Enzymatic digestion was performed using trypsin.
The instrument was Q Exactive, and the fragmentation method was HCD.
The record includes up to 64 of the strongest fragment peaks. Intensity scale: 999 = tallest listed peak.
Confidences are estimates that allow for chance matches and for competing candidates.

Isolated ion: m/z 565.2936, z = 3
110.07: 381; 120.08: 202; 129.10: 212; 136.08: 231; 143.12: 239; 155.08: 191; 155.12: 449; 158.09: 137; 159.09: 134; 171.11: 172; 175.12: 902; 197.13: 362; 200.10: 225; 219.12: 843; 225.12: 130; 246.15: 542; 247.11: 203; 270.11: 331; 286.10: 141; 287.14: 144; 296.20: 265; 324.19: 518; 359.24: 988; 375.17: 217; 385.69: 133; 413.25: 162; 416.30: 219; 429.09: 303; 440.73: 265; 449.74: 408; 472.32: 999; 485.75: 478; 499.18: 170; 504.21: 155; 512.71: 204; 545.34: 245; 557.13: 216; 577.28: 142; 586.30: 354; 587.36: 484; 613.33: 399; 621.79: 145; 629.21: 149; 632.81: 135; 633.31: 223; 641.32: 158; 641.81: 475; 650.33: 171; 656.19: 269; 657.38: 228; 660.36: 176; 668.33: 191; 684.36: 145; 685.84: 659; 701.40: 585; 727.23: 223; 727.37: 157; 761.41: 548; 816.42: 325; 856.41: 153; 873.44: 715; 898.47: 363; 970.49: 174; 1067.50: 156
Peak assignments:
416.30,y3 +IRK
545.34,y4 +E
660.36,y5 +D
761.41,y6 +T
898.47,y7 +H
449.74,y7^2
586.30,y9^2 +SW
650.33,y10^2 +Q
685.84,y11^2 +A
225.12,b2 +[Gln->pyro-Glu]-QL
324.19,b3 +V
129.10,y1-18
440.73,y7-18^2
641.32,y10-18^2
641.81,y10-17^2
197.13,a2
296.20,a3
287.14,internal AQS
110.07,H immonium
159.09,W immonium
Candidate sequences:
1) [Gln->pyro-Glu]-QLVAQSWHTDEIRK	0.99
PTMs: cyclisation to pyroglutamate on the N-terminus
Error: +0.4 ppm
Explained intensity: 31%
Measured neutral mass: 1692.859 Da
Order taken from the database: Q1-L2, S6-W7, I12-K14